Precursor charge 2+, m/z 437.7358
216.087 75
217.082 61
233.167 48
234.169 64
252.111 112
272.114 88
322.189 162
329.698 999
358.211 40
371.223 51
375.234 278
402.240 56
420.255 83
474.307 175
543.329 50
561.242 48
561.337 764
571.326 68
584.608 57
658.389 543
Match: ESPSVK[Lactyl]R
Confidence: good, 90%
Modifications: lactylation on K6
Elemental formula: C36H63N11O14
Mass error: +1.7 ppm
Bond coverage: 4 of 6
Residues whose order the peaks leave open: E1-S2, K6-R7
What each peak is:
* 217.082 = b2
* 329.698 = y5++
* 358.211 = y2-NH3
* 375.234 = y2
* 474.307 = y3
* 543.329 = y4-H2O
* 561.337 = y4
* 658.389 = y5

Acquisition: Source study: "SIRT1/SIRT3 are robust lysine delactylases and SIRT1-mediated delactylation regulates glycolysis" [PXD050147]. This one is from Homo sapiens. Experimental condition: strain: HepG2; material: cells; health: hepatoblastoma; genotype: SIRT1 knockout; extract: lysine lactylation peptide enrichment (pan anti-Kla). Proteolysis was carried out with trypsin. The instrument in this experiment was Q Exactive HF; ions were fragmented by HCD.